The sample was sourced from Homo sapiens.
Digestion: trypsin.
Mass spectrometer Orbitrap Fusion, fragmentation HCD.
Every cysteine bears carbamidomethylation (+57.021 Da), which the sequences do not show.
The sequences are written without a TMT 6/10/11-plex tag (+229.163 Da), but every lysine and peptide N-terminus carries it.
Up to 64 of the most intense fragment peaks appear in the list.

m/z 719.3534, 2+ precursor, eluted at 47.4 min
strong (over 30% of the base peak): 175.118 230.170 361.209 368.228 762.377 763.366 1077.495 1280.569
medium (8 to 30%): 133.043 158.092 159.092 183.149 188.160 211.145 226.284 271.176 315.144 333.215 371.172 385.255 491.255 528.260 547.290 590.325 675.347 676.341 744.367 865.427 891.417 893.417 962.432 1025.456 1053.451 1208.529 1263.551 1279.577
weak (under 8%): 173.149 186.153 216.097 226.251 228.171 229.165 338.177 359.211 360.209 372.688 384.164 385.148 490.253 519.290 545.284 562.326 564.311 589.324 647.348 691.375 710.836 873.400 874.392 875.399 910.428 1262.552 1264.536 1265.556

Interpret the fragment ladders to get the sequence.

Taking the precursor at m/z 719.3534 with its charge of 2+, we get a neutral mass of 1436.692 Da.

y fragments, read from the C-terminus, starting with one water and one proton (19.018):
y1 175.118: +156.100 = R
y3 385.255: +210.137 = tentatively L/I + P, order unknown
y4 545.284: +160.029 = C(+57.02)
y6 763.366: +218.082 = tentatively A + M(+15.99), or M + S, order unknown
y7 891.417: +128.051 = Q
y8 1077.495: +186.078 = W
From: last y ion; to: whole peptide (MH+); difference: 360.20 = M with the terminal +229.16

Reading from the N-terminal end, the b series starts at a proton (1.007):
b1 361.209: +360.202 = M with the terminal +229.16
b2 547.290: +186.081 = W
b3 675.347: +128.057 = Q
b4 762.377: +87.030 = S
b5 893.417: +131.040 = M
b6 1053.451: +160.034 = C(+57.02)
Beyond the last b ion, up to the whole peptide (MH+, less water): 366.24 = a gap, left open

These singly charged ions give only part of the sequence: MWQSMC[gap 210.137]R.

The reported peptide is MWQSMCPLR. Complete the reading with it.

PL accounts for the 210.137 gap (calc. 210.137).
Calculated mass 1436.693 Da; observed 1436.692 Da.

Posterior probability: 99%
What each peak is:
175.118 → y1
385.255 → y3
545.284 → y4
763.366 → y6
891.417 → y7
1077.495 → y8
361.209 → b1
547.290 → b2
675.347 → b3
762.377 → b4
893.417 → b5
1053.451 → b6
158.092 → y1-NH3
271.176 → y2-NH3
368.228 → y3-NH3
528.260 → y4-NH3
873.400 → y7-H2O
874.392 → y7-NH3
744.367 → b4-H2O
875.399 → b5-H2O
333.215 → a1
519.290 → a2
647.348 → a3
865.427 → a5
1025.456 → a6
710.836 → parent-NH3²⁺
183.149 → internal PL-CO
211.145 → internal PL
216.097 → internal QS
315.144 → internal WQ
371.172 → internal CPL
133.043 → imm(C(cam))
159.092 → imm(W)
230.170 → intact tag